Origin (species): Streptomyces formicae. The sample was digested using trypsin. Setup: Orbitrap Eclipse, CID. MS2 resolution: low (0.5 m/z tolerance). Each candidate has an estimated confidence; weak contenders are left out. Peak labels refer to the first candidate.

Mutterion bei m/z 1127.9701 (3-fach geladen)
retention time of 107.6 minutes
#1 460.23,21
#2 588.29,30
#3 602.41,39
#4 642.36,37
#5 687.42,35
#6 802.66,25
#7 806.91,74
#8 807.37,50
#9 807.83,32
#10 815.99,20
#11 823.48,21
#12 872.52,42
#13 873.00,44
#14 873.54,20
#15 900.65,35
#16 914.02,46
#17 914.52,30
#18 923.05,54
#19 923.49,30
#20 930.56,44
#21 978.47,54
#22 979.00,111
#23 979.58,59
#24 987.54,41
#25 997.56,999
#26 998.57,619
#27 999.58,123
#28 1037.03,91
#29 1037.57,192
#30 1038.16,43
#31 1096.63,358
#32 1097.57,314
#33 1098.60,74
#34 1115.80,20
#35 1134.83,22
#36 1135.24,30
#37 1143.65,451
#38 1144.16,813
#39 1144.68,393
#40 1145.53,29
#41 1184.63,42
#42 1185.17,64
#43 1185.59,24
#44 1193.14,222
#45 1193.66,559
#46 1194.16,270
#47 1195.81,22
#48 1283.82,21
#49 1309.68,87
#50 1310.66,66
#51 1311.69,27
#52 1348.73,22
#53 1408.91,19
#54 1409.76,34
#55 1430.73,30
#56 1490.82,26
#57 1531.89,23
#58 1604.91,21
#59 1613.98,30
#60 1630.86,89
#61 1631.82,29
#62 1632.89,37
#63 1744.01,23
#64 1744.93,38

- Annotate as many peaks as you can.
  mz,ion
460.23,y4
588.29,y5
687.42,y6
900.65,y9
997.56,y10
1096.63,y11
1195.81,y12
1309.68,y13
1408.91,y14
602.41,b3
802.66,b5
930.56,b7
1115.80,b10
1430.73,b13
1531.89,b14
1630.86,b15
1744.01,b16
872.52,b16++
923.05,b17++
1037.57,b19++
1143.65,b21++
1193.66,b22++
979.58,y10-H2O
1283.82,b12-H2O
914.02,b17-H2O++
979.00,b18-H2O++ or b18-NH3++
998.57,y10 isotope
1097.57,y11 isotope
1310.66,y13 isotope
1631.82,b15 isotope

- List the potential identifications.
  [TMTpro]-LLASLGAGGASVETVLTEVNVVPGGVVQGEVR, confident

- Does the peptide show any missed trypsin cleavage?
  None were missed.